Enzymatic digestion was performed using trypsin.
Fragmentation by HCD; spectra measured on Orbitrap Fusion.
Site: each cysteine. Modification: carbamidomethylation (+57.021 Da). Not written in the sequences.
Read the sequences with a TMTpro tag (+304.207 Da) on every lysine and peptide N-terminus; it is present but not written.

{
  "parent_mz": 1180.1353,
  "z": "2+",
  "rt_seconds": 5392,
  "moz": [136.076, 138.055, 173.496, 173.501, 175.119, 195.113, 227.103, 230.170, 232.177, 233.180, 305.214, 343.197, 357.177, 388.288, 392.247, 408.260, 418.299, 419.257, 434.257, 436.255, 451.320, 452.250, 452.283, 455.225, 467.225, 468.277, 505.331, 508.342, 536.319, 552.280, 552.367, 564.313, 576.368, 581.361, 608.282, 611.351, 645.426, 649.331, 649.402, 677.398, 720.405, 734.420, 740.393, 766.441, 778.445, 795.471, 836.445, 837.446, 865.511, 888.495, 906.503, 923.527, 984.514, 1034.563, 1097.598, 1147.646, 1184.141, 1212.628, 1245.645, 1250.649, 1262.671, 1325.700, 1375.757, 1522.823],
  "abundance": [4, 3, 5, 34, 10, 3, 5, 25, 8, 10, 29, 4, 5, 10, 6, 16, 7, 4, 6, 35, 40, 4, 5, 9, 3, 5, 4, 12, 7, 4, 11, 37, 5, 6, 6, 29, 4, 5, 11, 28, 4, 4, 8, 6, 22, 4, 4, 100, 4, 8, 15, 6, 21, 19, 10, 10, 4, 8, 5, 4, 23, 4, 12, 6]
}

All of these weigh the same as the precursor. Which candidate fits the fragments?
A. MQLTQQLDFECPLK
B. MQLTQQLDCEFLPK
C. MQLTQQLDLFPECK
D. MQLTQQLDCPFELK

Candidate C. Compare the matched b and y ions: 12 for A, 12 for B, 18 for C and 12 for D.

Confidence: near certain
Ion assignments:
  451.32 y1 +K
  611.35 y2 +C
  740.39 y3 +E
  837.45 y4 +P
  984.51 y5 +F
  1097.60 y6 +L
  1212.63 y7 +D
  1325.70 y8 +L
  436.26 b1 +M
  564.31 b2 +Q
  677.40 b3 +L
  778.45 b4 +T
  906.50 b5 +Q
  1034.56 b6 +Q
  1147.65 b7 +L
  1262.67 b8 +D
  1375.76 b9 +L
  1522.82 b10 +F
  888.50 b5-18
  1245.65 b8-17
  408.26 a1
  536.32 a2
  649.40 a3
  227.10 internal PE
  343.20 internal QLT
  357.18 internal QLD
  305.21 cleaved tag